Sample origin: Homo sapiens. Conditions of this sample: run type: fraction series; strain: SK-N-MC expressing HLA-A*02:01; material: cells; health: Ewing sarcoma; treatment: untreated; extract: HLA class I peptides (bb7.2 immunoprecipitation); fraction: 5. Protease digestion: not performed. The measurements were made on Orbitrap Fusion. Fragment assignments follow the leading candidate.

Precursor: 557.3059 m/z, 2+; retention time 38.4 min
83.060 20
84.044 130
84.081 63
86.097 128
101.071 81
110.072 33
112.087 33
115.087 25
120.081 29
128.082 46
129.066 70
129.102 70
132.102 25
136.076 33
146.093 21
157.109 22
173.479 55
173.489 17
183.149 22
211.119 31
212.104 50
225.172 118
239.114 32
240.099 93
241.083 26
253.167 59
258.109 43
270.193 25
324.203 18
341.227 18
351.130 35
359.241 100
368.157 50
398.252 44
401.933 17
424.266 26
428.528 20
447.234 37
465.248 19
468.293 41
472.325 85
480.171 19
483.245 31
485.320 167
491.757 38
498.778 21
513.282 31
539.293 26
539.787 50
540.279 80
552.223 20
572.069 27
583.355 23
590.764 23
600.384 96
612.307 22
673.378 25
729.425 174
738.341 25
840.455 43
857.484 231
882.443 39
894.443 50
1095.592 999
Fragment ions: 132.102 = y1, 359.241 = y3, 472.325 = y4, 600.384 = y5, 729.425 = y6, 857.484 = y7, 491.757 = b8^2, 341.227 = y3-H2O, 583.355 = y5-NH3, 840.455 = y7-NH3, 239.114 = b2-H2O, 240.099 = b2-NH3, 368.157 = b3-NH3, 738.341 = b6-NH3, 894.443 = b7-NH3, 447.234 = b7-H2O^2, 483.245 = b8-NH3^2, 101.071 = a1, 398.252 = internal-QLR, 84.044 = immonium E-H2O, 86.097 = immonium L/I, 112.087 = immonium R-NH3
Likeliest peptide: QQQEQLRAL
How sure: confident, 99%
PTMs: none; Formula: C46H80N16O16; Calculated mass: 1112.5938 Da; Error: +3.1 ppm; Explained intensity: 38%; Bond coverage: 6 of 8; Taxon: Homo sapiens; Observed mass: 1112.597 Da